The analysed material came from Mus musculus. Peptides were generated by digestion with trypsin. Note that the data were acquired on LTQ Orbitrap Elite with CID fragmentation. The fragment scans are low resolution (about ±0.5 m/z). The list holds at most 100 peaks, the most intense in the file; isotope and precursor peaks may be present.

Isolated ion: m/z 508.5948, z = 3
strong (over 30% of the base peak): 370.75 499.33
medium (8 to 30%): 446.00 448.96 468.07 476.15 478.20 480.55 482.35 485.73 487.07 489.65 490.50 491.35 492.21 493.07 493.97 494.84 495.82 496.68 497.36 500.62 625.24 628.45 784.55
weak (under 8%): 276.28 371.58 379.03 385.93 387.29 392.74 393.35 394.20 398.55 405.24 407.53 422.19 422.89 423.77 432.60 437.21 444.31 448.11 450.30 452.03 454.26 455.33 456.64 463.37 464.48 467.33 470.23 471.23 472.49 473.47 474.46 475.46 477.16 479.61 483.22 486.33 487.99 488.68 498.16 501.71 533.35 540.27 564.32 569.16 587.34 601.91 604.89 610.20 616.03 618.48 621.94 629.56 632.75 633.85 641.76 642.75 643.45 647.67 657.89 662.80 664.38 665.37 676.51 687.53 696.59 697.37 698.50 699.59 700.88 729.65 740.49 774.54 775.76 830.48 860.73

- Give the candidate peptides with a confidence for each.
  1. RITQETMMKETR [0.98]

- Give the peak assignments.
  {"499.33": "b4", "482.35": "b4-NH3", "625.24": "b10 2+", "448.96": "y7 2+", "628.45": "b5", "276.28": "y2", "664.38": "y5", "533.35": "y4", "629.56": "b5 13C", "405.24": "y3", "483.22": "b4-NH3 13C"}

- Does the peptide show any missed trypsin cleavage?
  The peptide has 2, after R1 and K9.